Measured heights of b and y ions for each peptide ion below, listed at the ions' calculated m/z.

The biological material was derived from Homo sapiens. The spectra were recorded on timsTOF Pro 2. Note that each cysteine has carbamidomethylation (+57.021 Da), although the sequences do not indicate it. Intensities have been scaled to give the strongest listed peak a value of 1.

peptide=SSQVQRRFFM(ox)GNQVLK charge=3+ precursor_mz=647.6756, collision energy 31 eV
• 791.88 | 1.00 (b13(2+))
• 670.83 | 0.72 (b11(2+))
• 883.98 | 0.57 (y14(2+))
• 841.41 | 0.55 (b14(2+))
• 819.95 | 0.46 (y13(2+))
• 897.96 | 0.45 (b15(2+))
• 260.20 | 0.38 (y2)
• 727.85 | 0.35 (b12(2+))
• 842.46 | 0.35 (b7)
• 359.27 | 0.17 (y3)

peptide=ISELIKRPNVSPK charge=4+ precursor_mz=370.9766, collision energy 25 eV
• 519.82 | 1.00 (y9(2+))
• 640.89 | 0.91 (y11(2+))
• 576.37 | 0.87 (y10(2+))
• 463.28 | 0.79 (y8(2+))
• 641.36 | 0.68 (y6)
• 330.17 | 0.54 (b3)
• 797.46 | 0.45 (y7)
• 925.56 | 0.28 (y8)

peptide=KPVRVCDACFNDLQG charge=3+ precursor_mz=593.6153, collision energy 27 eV
• 731.83 | 1.00 (b12(2+))
• 788.37 | 0.94 (b13(2+))
• 617.30 | 0.69 (b10(2+))
• 674.32 | 0.57 (b11(2+))
• 855.45 | 0.36 (b7)
• 543.76 | 0.31 (b9(2+))
• 1233.59 | 0.08 (b10)

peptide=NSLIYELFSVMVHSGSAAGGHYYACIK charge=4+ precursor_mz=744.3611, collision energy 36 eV
• 839.39 | 1.00 (y16(2+))
• 491.26 | 0.93 (y4)
• 997.96 | 0.89 (y19(2+))
• 721.33 | 0.87 (y14(2+))
• 789.86 | 0.85 (y15(2+))
• 428.25 | 0.80 (b4)
• 477.73 | 0.73 (y7(2+))
• 817.39 | 0.73 (y6)
• 1071.50 | 0.73 (y20(2+))
• 980.51 | 0.72 (b8)
• 904.91 | 0.62 (y17(2+))
• 1274.09 | 0.50 (y23(2+))
• 1210.57 | 0.26 (y11)
• 315.17 | 0.19 (b3)

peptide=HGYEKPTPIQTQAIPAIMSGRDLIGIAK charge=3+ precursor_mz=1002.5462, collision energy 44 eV
• 726.37 | 1.00 (b13(2+))
• 1196.18 | 0.90 (y23(2+))
• 1196.61 | 0.80 (b22(2+))
• 782.91 | 0.78 (b14(2+))
• 388.26 | 0.75 (y4)
• 615.29 | 0.66 (b5)
• 487.19 | 0.18 (b4)